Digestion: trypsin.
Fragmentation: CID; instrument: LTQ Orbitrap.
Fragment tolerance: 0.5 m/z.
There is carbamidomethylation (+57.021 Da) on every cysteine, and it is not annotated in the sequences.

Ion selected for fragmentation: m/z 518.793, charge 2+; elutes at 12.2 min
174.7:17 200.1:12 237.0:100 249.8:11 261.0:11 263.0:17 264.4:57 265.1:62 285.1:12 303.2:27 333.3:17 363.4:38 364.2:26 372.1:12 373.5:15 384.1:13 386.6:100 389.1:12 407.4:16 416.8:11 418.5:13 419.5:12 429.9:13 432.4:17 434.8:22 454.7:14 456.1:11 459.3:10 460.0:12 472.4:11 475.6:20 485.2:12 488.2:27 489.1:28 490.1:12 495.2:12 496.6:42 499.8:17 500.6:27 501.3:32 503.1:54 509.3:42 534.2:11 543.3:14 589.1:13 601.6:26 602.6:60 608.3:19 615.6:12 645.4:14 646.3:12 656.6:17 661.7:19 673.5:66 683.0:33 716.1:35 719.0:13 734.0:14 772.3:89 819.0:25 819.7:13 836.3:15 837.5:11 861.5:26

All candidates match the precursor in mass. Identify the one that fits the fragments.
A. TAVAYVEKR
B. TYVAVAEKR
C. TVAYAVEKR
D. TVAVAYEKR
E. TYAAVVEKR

B fits best. Matching the b and y ions to the spectrum gives 4 for A, 13 for B, 8 for C, 7 for D and 8 for E.

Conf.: confident, 99%
What each peak is:
237.0 a(2)
265.1 b(2)
303.2 y(2)
386.6 y(7)²⁺
432.4 y(3)
503.1 y(4)
534.2 b(5)
602.6 y(5)
673.5 y(6)
772.3 y(7)